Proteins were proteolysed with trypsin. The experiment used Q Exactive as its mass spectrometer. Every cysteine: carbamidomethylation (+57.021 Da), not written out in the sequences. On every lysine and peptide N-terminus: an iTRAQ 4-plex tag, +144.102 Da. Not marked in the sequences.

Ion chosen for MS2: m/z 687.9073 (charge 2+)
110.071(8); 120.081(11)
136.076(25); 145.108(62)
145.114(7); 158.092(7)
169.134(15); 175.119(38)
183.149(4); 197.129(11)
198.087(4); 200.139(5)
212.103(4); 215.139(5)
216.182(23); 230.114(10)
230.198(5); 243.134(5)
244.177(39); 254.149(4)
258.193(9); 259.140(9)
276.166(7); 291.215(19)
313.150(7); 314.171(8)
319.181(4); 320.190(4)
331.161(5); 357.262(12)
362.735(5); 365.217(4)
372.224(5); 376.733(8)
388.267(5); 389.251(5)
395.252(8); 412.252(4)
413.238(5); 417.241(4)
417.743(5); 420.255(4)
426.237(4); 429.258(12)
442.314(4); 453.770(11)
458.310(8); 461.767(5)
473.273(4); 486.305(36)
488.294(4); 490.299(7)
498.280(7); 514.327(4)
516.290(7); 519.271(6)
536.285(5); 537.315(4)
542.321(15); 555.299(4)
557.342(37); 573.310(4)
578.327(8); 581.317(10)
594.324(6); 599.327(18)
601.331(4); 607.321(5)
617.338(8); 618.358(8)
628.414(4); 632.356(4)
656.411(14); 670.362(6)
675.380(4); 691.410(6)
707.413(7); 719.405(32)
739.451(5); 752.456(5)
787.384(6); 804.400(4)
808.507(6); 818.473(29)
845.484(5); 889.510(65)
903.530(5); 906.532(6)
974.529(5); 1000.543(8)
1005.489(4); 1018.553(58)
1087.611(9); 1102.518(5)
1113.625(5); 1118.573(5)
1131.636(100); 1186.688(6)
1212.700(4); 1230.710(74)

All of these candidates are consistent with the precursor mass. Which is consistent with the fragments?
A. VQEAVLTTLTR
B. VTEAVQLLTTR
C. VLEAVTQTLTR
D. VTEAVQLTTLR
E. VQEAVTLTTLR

Answer: C (VLEAVTQTLTR).

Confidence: confident
What each peak is: 175.119: y1; 276.166: y2; 389.251: y3; 490.299: y4; 618.358: y5; 719.405: y6; 818.473: y7; 889.510: y8; 1018.553: y9; 1131.636: y10; 244.177: b1; 357.262: b2; 486.305: b3; 557.342: b4; 656.411: b5; 158.092: y1-NH3; 259.140: y2-NH3; 372.224: y3-NH3; 473.273: y4-NH3; 601.331: y5-NH3; 1000.543: y9-H2O; 1113.625: y10-H2O; 739.451: b6-H2O; 216.182: a1; 458.310: a3; 628.414: a5; 197.129: int. TL-H2O; 212.103: int. TQ-H2O; 215.139: int. TL; 230.114: int. TQ; 243.134: int. LE; 313.150: int. TQT-H2O; 314.171: int. LEA; 331.161: int. TQT; 413.238: int. LEAV; 145.108: whole tag